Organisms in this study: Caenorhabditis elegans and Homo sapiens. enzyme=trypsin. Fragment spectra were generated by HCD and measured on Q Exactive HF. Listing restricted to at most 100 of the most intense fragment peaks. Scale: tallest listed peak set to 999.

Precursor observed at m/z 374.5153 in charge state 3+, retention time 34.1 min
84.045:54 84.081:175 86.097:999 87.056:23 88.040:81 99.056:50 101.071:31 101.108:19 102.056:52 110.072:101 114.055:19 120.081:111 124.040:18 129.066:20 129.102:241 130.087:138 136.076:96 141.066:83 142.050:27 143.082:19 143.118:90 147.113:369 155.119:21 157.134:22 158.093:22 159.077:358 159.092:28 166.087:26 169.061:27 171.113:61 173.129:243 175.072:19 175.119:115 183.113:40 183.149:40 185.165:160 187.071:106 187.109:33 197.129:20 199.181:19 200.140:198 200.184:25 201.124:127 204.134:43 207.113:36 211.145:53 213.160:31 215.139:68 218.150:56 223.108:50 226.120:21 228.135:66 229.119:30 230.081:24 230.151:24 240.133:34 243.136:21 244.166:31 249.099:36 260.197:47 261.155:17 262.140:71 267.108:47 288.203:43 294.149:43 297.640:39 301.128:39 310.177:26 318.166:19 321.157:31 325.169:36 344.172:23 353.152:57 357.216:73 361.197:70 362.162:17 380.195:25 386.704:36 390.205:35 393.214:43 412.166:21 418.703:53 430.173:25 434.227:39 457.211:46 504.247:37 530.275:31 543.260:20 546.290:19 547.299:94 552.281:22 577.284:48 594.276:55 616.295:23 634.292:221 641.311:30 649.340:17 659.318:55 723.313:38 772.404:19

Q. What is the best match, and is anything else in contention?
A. DAVIEHYM[Oxidation]K
Confidence in the match: firm
Could also be: none close

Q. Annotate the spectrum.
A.
147.113  y1
294.149  y2
457.211  y3
594.276  y4
297.640  y4++
723.313  y5
362.162  y5++
418.703  y6++
187.071  b2
129.102  y1-H2O
130.087  y1-NH3
230.151  y2-CH4SO
393.214  y3-CH4SO
530.275  y4-CH4SO
659.318  y5-CH4SO
353.152  y5-H2O++
772.404  y6-CH4SO
386.704  y6-CH4SO++
169.061  b2-H2O
88.040  a1
159.077  a2
380.195  IEH internal
430.173  EHY internal
543.260  IEHY internal
84.045  E-H2O immonium
84.081  K-NH3 immonium
86.097  L/I immonium
101.108  K immonium
102.056  E immonium
110.072  H immonium
136.076  Y immonium

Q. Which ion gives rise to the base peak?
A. It is L/I immonium at m/z 86.097: the immonium ion of leucine or isoleucine.

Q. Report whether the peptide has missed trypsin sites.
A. No site was missed.